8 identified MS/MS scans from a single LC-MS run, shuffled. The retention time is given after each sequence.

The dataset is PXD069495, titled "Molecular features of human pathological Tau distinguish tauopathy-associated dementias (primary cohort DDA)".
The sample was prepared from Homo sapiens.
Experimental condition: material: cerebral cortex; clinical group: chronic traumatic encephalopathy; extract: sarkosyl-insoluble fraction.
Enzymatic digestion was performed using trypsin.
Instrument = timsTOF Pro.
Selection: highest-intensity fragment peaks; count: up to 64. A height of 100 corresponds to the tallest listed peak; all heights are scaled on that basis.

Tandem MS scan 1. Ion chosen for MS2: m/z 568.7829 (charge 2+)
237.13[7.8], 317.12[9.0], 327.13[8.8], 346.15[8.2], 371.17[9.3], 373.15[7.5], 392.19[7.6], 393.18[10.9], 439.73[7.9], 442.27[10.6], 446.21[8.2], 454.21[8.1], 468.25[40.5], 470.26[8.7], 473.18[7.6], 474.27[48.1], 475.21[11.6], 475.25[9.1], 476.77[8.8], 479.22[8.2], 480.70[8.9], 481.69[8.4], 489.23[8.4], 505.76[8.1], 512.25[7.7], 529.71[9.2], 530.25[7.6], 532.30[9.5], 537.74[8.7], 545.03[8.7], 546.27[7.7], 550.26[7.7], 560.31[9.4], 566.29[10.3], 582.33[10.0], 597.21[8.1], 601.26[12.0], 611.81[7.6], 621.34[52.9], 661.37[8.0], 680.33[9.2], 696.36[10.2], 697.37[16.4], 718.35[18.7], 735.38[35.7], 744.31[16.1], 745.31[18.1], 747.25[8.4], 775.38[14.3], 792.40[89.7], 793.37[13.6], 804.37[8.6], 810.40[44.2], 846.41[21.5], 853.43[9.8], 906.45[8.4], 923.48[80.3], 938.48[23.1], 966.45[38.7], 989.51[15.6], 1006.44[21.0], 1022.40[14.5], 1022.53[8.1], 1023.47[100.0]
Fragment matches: 474.27 y4; 475.21 y8-NH3(2+); 621.34 y5; 735.38 y6; 775.38 y7-NH3; 792.40 y7; 966.45 y8; 1006.44 y9-NH3; 1023.47 y9
Proposed sequence: IGC[+71.0371]GNFGELR (0.99)
Recorded at 41.9 min

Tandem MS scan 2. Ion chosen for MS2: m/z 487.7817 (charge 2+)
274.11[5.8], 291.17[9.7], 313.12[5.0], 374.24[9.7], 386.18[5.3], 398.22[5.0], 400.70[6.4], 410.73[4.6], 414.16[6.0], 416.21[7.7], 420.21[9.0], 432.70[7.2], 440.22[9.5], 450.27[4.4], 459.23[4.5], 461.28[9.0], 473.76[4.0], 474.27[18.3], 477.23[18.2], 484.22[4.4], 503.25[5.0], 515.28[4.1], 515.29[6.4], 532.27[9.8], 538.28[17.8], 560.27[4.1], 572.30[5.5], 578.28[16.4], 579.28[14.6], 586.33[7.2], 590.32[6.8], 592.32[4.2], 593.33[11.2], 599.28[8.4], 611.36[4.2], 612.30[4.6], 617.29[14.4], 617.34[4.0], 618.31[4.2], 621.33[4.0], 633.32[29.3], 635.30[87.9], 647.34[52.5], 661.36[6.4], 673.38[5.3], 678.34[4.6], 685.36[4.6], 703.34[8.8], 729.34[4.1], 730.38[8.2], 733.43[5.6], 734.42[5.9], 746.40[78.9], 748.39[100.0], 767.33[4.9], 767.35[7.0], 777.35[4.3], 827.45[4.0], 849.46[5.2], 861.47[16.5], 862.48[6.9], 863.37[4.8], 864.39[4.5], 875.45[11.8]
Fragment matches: 274.11 SGE internal; 459.23 y5-H2O; 477.23 y5; 560.27 y6-H2O; 578.28 y6; 617.29 y7-H2O; 635.30 y7; 730.38 y8-H2O; 748.39 y8; 861.47 y9
Proposed sequence: LLLGTSGEGK (0.99)
Recorded at 29.7 min

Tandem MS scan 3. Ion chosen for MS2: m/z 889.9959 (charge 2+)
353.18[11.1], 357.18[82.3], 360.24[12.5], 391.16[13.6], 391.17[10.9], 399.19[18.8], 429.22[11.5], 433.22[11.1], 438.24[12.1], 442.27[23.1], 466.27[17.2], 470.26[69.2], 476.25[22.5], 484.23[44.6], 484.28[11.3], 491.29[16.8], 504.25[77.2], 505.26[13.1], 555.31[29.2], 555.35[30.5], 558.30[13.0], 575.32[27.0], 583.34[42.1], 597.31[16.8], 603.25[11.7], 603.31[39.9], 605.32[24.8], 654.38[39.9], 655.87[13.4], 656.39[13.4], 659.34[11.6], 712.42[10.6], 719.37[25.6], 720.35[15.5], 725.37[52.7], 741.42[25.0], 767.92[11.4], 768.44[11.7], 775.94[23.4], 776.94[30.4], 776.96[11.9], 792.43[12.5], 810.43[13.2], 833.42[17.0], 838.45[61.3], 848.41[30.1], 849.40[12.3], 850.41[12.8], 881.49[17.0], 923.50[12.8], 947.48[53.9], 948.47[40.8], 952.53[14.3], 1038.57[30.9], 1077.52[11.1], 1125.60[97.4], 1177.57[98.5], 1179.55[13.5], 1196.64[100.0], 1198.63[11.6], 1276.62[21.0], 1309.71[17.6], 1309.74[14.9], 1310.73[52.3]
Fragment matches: 357.18 b3; 442.27 a4; 470.26 b4; 484.23 y4; 484.28 EQLL internal; 555.35 a5; 583.34 b5; 597.31 y5; 654.38 b6; 725.37 y6; 741.42 b7; 775.94 y14(2+); 810.43 b8-H2O; 838.45 y7; 881.49 parent-NH3(2+); 1038.57 y9; 1125.60 y10; 1196.64 y11; 1309.71 y12
Proposed sequence: VEQLLASSLLQLDHGR (0.99)
Probable co-eluting peptide: GADFLVTEVENGGSLGSK [z=2] - 504.25 b5; 603.31 b6; 605.32 y7; 719.37 y8; 848.41 y9; 947.48 y10; 1177.57 y12
Recorded at 73.7 min

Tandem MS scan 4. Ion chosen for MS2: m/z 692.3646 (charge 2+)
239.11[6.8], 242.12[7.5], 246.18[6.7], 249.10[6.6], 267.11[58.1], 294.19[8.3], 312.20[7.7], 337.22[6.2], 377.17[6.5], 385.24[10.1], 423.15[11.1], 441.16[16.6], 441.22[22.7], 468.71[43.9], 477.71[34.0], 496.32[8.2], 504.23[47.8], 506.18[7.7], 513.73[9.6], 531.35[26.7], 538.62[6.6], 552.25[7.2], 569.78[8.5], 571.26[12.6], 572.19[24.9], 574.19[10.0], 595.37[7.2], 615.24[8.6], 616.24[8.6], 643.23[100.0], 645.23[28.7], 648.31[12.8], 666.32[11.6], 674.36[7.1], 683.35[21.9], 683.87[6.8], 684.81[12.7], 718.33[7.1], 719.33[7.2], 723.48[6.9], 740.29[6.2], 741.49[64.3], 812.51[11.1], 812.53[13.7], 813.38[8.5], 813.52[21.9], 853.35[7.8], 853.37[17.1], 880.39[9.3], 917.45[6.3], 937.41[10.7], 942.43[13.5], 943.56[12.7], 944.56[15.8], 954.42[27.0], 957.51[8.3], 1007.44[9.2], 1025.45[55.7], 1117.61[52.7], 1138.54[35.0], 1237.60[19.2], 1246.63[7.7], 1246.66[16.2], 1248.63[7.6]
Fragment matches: 239.11 a2; 246.18 y2; 249.10 b2-H2O; 267.11 b2; 385.24 TALV internal; 423.15 b3-H2O; 441.16 b3; 468.71 b8-H2O(2+); 477.71 b8(2+); 496.32 PLTAL internal; 504.23 b9-H2O(2+); 506.18 EC[+71.0371]MA internal; 531.35 y5; 569.78 b10(2+); 572.19 b4; 615.24 a5; 643.23 b5; 683.35 parent-H2O(2+); 723.48 y7-H2O; 740.29 b6; 741.49 y7; 812.53 y8; 853.37 b7; 943.56 y9; 954.42 b8; 1007.44 b9-H2O; 1025.45 b9; 1117.61 y10; 1138.54 b10; 1237.60 b11; 1246.66 y11
Proposed sequence: HEC[+71.0371]MAPLTALVK (0.99)
Recorded at 52.3 min

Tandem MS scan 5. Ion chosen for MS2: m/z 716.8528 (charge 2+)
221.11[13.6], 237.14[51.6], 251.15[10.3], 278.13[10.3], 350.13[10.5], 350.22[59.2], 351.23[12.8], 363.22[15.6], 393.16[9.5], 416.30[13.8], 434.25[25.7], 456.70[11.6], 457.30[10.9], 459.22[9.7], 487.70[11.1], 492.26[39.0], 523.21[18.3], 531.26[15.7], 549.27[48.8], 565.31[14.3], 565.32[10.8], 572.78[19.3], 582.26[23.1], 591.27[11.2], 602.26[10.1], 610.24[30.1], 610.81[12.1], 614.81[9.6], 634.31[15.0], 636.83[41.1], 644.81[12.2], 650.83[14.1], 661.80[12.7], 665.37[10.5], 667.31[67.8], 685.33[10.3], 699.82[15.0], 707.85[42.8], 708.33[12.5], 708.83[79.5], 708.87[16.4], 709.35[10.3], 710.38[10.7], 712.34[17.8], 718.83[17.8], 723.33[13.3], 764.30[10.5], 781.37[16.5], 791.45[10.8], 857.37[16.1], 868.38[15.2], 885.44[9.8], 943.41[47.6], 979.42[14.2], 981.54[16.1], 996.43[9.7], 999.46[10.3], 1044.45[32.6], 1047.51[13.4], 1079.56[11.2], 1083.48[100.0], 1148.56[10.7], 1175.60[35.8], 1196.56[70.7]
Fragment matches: 237.14 b2; 251.15 HI internal; 350.22 b3; 434.25 y3; 531.26 y4-H2O; 549.27 y4; 565.31 b5; 667.31 y11(2+); 707.85 parent-H2O(2+); 708.33 parent-NH3(2+); 781.37 y6; 868.38 y7; 979.42 y8-NH3; 999.46 b9; 1083.48 y9; 1196.56 y10
Proposed sequence: VHISQSTMDC[+71.0371]LK (0.99)
Recorded at 33.5 min

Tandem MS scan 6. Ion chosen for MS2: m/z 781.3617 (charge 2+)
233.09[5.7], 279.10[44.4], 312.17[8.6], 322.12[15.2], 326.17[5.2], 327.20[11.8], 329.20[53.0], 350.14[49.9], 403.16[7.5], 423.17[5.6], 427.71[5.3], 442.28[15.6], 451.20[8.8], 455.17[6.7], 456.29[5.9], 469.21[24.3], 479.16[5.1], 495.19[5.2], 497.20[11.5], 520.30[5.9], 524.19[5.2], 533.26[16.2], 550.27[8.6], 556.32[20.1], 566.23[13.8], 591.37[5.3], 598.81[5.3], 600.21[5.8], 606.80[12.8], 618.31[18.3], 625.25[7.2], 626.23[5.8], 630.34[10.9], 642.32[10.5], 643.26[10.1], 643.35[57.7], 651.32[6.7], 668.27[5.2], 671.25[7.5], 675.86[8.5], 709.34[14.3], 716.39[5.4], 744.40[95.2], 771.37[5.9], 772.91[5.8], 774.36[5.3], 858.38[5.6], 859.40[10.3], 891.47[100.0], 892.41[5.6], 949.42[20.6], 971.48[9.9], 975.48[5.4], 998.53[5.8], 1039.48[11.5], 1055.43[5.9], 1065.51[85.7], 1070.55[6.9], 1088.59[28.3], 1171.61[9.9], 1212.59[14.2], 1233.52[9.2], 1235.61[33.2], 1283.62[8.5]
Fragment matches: 279.10 b2; 312.17 y3-NH3; 322.12 FC[+71.0371] internal; 329.20 y3; 350.14 b3; 423.17 C[+71.0371]FT internal; 442.28 y4; 497.20 b4; 533.26 y9(2+); 556.32 y5; 606.80 y10(2+); 642.32 y11(2+); 643.26 a5; 643.35 y6; 671.25 b5; 744.40 y7; 891.47 y8; 1065.51 y9; 1212.59 y10; 1233.52 b10; 1283.62 y11
Proposed sequence: YDAFC[+71.0371]FTSNLPGR (0.99)
Recorded at 69.1 min

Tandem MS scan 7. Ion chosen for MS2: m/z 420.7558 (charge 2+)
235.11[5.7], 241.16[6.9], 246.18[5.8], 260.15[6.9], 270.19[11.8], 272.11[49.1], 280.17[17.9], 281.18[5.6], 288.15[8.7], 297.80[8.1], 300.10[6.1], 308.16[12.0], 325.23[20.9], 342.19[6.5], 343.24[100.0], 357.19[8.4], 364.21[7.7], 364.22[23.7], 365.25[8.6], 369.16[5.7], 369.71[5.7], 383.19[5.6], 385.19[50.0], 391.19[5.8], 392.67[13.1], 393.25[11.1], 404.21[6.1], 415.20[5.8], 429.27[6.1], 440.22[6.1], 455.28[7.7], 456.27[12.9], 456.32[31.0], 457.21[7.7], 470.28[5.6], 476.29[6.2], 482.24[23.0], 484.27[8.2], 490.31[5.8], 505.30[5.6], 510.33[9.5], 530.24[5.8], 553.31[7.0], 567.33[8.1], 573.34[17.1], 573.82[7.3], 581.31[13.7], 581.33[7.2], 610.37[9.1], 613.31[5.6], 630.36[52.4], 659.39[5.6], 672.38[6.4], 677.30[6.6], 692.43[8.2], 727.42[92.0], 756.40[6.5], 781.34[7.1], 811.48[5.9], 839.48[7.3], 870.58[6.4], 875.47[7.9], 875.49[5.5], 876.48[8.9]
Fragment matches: 246.18 y2; 343.24 y3; 357.19 a3; 364.21 y6(2+); 385.19 b3; 456.32 y4; 482.24 PC[+71.0371]LP internal; 581.31 PC[+71.0371]LPV internal; 630.36 y5; 727.42 y6
Proposed sequence: LPC[+71.0371]LPVK (0.95)
Recorded at 44.5 min

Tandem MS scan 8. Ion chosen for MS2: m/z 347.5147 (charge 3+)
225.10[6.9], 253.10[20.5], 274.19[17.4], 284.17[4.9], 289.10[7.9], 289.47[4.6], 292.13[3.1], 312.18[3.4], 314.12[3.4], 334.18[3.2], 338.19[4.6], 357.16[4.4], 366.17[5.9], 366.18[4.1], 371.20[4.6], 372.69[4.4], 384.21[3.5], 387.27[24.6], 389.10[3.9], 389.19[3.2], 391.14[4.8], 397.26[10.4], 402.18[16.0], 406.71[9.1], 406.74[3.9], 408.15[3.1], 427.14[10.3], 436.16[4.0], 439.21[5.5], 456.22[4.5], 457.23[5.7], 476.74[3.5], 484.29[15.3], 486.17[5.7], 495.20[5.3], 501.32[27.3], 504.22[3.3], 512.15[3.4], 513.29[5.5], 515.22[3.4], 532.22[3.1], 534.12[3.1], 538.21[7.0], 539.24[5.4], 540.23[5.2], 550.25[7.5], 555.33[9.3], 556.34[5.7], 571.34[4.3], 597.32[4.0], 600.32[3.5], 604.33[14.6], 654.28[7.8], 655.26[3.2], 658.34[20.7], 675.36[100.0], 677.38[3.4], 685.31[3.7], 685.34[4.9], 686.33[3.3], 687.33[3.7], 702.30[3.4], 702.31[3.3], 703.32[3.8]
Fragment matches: 274.19 y2; 289.10 C[+71.0371]N internal; 338.19 y5(2+); 366.17 b3; 387.27 y3; 406.71 y6(2+); 427.14 DHC[+71.0371] internal; 484.29 y4-NH3; 501.32 y4; 539.24 HC[+71.0371]NI internal; 540.23 b4; 654.28 b5; 658.34 y5-NH3; 675.36 y5
Proposed sequence: LDHC[+71.0371]NIVR (0.99)
Recorded at 15.3 min